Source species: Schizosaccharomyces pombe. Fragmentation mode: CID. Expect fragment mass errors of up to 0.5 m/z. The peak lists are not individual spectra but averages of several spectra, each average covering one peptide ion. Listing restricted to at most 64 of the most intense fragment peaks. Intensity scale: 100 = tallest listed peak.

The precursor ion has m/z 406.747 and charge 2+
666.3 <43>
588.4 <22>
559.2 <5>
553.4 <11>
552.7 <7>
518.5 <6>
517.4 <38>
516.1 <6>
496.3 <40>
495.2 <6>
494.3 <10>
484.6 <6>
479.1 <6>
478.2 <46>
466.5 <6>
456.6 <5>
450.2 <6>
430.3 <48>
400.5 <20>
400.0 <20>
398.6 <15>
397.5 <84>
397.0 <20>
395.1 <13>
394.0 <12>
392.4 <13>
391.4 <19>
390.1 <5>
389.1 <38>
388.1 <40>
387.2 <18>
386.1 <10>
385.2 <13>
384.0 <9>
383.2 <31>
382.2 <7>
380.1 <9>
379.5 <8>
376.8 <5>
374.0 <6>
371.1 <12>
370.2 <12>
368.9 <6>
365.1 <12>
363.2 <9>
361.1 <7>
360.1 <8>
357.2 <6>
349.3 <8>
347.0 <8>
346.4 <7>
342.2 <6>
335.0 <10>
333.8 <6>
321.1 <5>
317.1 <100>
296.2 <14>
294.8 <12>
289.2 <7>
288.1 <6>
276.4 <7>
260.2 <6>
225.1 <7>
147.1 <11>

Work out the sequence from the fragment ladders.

With a charge of 2+, the precursor at m/z 406.747 amounts to 811.479 Da as a neutral molecule.

y series, read from the C-terminus, starting from water plus a proton (19.018):
y1 147.1: +128.1 = K/Q
y2 260.2: +113.1 = L/I
y3 317.1: +56.9 = G
y4 430.3: +113.2 = L/I
y5 517.4: +87.1 = S
y6 588.4: +71.0 = A
Remainder from the last y ion to MH+: 224.1 = possibly H + S

b ions read from the N-terminal end; the starting point is a proton (1.007):
b2 225.1: +224.1 = possibly H + S
b3 296.2: +71.1 = A
b4 383.2: +87.0 = S
b5 496.3: +113.1 = L/I
b6 553.4: +57.1 = G
b7 666.3: +112.9 = L/I
Whole peptide (MH+, less water) minus the last b ion: 128.2 = K/Q

From these steps alone: (224.1 Da)ASLGL(K/Q). Leu and Ile weigh the same, so both are written L.

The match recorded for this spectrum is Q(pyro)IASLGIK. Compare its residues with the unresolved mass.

The gap of 224.1 is Q(pyro)I, calculated 224.116.
Its calculated mass is 811.480 Da, and the precursor gives 811.479.

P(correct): 0.99
Marked peaks:
147.1 y1
225.1 b2
260.2 y2
294.8 y6²⁺
296.2 b3
317.1 y3
365.1 b4-H2O
383.2 b4
397.5 precursor-H2O²⁺
430.3 y4
496.3 b5
517.4 y5
518.5 y5 isotope
553.4 b6
588.4 y6
666.3 b7